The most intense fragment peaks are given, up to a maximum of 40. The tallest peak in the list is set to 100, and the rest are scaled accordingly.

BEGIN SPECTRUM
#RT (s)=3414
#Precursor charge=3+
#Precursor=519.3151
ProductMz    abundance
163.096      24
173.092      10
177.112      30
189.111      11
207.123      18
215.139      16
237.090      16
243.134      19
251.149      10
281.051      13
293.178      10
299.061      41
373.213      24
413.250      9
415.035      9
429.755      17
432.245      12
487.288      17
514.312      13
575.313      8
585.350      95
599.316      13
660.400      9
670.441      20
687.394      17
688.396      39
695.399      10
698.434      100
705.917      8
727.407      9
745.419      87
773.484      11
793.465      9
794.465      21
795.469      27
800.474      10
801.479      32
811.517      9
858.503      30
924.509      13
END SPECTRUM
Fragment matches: 698.434: b6, 585.350: b5, 745.419: y8, 688.396: y7, 858.503: y9, 373.213: y8++, 670.441: a6, 429.755: y9++, 514.312: b4, 432.245: y4, 293.178: b5++, 811.517: b7, 727.407: y8-H2O
Possible sequences: {"RPFLAILGGAKVADK": "90%"}
Mods: none
Calculated monoisotopic mass: 1554.9246 Da
Share of listed intensity explained: 52%
Backbone bonds with an ion: 6 of 14
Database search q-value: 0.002
Measured neutral mass: 1554.923 Da

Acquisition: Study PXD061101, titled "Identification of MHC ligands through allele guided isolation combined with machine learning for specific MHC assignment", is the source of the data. Biological source: Homo sapiens. Sample details: strain: LP-1; material: cell line MHC class I immunopeptides; extract: 50% acetonitrile C18 elution. Note that the peptides were measured with no protease digestion. For these measurements the instrument was Q Exactive and fragmentation was done by HCD.